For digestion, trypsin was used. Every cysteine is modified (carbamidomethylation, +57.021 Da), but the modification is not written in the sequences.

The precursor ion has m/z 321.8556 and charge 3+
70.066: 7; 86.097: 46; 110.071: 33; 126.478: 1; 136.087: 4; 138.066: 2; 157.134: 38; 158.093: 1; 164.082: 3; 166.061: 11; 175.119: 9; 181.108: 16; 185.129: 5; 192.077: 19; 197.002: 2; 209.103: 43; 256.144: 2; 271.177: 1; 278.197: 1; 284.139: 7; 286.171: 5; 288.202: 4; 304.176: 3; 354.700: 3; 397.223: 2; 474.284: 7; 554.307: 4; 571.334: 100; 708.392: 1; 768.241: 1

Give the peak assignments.
175.119 → y1 +R
288.202 → y2 +L
474.284 → y3 +W
571.334 → y4 +P
286.171 → y4++
708.392 → y5 +H
354.700 → y5++
185.129 → b2 +AL
158.093 → y1-NH3
271.177 → y2-NH3
554.307 → y4-NH3
157.134 → a2
181.108 → int(AH-CO)
209.103 → int(AH)
256.144 → int(PW-CO)
284.139 → int(PW)
397.223 → int(PWL)
70.066 → immonium P
86.097 → immonium L/I
110.071 → immonium H

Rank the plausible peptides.
1) ALAHPWLR [confident]

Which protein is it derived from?
calcium/calmodulin-dependent protein kinase (SMACR_04619, A0A8S9A796), residues 272 to 279.